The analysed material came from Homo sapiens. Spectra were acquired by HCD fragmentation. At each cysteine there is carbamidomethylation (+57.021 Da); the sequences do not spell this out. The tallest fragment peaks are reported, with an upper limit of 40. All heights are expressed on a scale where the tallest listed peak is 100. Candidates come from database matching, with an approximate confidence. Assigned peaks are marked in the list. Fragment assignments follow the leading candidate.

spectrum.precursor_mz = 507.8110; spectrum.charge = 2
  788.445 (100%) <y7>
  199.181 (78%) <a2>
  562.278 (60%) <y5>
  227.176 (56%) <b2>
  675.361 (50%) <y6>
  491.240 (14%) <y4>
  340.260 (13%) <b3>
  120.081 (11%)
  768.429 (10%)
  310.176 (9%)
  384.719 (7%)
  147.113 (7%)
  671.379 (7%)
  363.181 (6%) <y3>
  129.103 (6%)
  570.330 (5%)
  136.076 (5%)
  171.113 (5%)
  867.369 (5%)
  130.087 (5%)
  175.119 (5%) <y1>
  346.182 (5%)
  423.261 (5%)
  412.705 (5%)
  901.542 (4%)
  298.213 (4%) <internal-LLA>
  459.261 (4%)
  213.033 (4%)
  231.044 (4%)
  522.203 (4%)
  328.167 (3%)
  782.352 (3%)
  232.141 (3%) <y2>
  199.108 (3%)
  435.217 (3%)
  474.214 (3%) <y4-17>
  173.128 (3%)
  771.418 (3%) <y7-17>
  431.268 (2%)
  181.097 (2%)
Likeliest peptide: LILLAQMGR
Probability: 99%
Modifications: none; Molecular formula: C45H83N13O11S; Calculated mass: 1013.6056 Da; Mass error: +1.8 ppm; Bonds covered: 7 of 8; Residues the ladder does not order: none